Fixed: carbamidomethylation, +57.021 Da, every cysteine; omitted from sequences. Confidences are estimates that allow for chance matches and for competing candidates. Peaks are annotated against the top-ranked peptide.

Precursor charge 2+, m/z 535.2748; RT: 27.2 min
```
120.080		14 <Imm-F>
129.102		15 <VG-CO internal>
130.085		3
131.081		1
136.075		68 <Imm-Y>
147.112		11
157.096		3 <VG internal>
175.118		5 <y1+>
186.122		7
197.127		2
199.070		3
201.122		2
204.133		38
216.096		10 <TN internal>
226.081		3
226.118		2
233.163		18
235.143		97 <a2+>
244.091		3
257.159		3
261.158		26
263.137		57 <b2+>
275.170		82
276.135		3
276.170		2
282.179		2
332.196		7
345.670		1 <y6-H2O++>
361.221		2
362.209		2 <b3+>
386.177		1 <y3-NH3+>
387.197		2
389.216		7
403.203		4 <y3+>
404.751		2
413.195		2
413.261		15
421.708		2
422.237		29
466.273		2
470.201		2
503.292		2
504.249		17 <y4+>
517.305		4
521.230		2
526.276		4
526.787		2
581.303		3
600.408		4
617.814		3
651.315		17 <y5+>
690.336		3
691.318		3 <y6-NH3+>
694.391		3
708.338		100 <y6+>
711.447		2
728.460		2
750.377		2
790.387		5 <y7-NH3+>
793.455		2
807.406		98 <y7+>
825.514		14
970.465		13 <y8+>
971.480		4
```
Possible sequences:
1) VYVGFTNNR (very strong, 99%)
Mods: none
Molecular formula: C48H72N14O14
Precursor error: -0.2 ppm
Bond coverage: 7 of 8
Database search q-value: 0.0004
Protein: Protein npp-24 (npp-24, Q09372)
Position in protein: 34-42
Precursor neutral mass: 1068.535 Da
Order taken from the database: none

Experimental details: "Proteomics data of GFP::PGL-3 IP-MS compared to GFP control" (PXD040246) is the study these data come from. The material is from Caenorhabditis elegans. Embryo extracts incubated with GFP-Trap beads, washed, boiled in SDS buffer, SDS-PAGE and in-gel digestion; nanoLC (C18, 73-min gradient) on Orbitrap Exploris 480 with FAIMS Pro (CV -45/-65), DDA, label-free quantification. Sample details: material: embryos; treatment: heat stress (26 °C); extract: GFP-Trap immunoprecipitation. Enzyme used for proteolysis: trypsin. Fragmentation was carried out by HCD, with Orbitrap Exploris 480 as the instrument.